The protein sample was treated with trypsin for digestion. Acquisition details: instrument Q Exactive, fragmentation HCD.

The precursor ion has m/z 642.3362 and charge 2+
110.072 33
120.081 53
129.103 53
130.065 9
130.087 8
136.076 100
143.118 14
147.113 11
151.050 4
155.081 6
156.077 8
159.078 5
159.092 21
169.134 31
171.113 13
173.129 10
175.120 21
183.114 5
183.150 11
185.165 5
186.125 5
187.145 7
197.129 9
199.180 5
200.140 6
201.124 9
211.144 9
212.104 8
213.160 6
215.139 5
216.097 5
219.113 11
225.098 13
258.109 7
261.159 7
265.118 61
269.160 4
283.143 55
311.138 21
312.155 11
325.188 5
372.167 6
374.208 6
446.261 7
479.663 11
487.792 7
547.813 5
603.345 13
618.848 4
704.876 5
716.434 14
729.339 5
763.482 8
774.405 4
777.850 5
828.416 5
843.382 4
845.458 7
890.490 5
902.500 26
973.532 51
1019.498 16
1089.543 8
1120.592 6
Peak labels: 120.081 [F immonium] | 136.076 [Y immonium] | 175.120 [y1] | 258.109 [int. AGE] | 283.143 [a2] | 311.138 [b2] | 603.345 [y5] | 716.434 [y6] | 845.458 [y7] | 902.500 [y8] | 973.532 [y9] | 1120.592 [y10]
Shortlist:
  YFAGELSIIDR (prob. 99%)
Molecular formula: C59H90N14O18
Share of listed intensity explained: 41%
Cleavages seen: 7 of 10
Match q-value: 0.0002
Precursor neutral mass: 1282.658 Da
Residues whose order the peaks leave open: S7-D10